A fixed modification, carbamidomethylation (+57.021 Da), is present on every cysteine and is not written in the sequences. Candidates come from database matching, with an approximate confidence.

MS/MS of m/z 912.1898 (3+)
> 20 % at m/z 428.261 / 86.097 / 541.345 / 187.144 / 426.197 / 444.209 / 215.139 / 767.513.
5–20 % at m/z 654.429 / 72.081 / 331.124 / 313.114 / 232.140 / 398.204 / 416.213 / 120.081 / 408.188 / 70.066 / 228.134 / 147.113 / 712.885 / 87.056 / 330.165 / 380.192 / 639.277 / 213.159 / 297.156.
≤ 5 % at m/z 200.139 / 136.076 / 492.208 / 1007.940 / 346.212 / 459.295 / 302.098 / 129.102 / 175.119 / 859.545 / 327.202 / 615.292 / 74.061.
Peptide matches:
#1 EGGSIPVTLDFANILNLNVLLLPVGR (prob. 90%)
Modifications: none
Molecular formula: C125H208N32O36
Monoisotopic mass: 2733.5429 Da
Mass error: +1.7 ppm
Explained intensity: 85%
Bonds covered: 8 of 25
Source protein: Glutamate carboxypeptidase (CNAG_00176, J9VDE9)
Measured neutral mass: 2733.548 Da
Order taken from the database: E1-S4, P6-V19, P23-V24
Peak labels:
y1: 175.119
y2: 232.140
y4: 428.261
y5: 541.345
y6: 654.429
y7: 767.513
b4: 331.124
b5: 444.209
b4-H2O: 313.114
b5-H2O: 426.197
a5: 416.213
TL-CO internal: 187.144
NI-CO internal: 200.139
VL internal: 213.159
TL internal: 215.139
NI internal: 228.134
LNV internal: 327.202
TLD internal: 330.165
imm. P: 70.066
imm. V: 72.081
imm. T: 74.061
imm. L/I: 86.097
imm. N: 87.056
imm. F: 120.081

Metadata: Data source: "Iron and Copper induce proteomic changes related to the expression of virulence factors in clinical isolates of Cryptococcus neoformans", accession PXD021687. The analysed material came from Cryptococcus neoformans VNI. Recorded for this sample: strain: clinical isolate 2807 (VNI); material: cytoplasmic protein extract of yeast cells; medium: minimal medium. Digested with trypsin. The measurements were made on Q Exactive HF.